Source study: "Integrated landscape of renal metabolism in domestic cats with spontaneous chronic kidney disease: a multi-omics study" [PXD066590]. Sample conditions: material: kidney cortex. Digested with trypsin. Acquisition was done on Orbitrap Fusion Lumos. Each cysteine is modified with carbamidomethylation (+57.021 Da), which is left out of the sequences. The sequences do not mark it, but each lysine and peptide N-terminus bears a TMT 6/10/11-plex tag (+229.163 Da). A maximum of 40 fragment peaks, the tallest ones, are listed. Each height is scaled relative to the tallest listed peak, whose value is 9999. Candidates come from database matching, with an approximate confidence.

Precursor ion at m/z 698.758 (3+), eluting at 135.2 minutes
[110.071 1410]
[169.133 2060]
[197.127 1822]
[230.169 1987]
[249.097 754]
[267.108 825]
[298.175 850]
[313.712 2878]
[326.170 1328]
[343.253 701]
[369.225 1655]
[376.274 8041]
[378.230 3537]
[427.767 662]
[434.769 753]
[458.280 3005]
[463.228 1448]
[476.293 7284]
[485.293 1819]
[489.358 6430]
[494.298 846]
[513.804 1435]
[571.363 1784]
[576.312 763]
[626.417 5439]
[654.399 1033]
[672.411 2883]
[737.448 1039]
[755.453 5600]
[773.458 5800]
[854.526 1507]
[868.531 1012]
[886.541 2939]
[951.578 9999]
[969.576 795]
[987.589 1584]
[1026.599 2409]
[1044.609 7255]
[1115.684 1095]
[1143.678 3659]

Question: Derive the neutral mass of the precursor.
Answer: In daltons, 2093.252, from (m/z − 1.00728) × 3.

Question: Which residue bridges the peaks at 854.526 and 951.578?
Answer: With a residue mass of 97.053, proline (P) matches the gap of 97.052.

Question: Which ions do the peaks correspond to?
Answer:
376.274 y1 +K
489.358 y2 +I
626.417 y3 +H
313.712 y3²⁺
755.453 y4 +E
378.230 y4²⁺
854.526 y5 +V
427.767 y5²⁺
951.578 y6 +P
476.293 y6²⁺
343.253 b1 +L
458.280 b2 +D
571.363 b3 +I
672.411 b4 +T
773.458 b5 +T
886.541 b6 +L
987.589 b7 +T
1044.609 b8 +G
1143.678 b9 +V
737.448 y4-H2O
369.225 y4-H2O²⁺
654.399 b4-H2O
868.531 b6-H2O
969.576 b7-H2O
1026.599 b8-H2O
1115.684 a9
169.133 int VP-CO
197.127 int VP
249.097 int EH-H2O
267.108 int EH
326.170 int PVE
463.228 int PVEH
576.312 int PVEHI
110.071 immonium H
230.169 intact tag

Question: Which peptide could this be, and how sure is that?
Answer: LDITTLTGVPVEHIK
Match probability: 99%
Other possibilities: none found

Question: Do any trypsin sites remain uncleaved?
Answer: None present.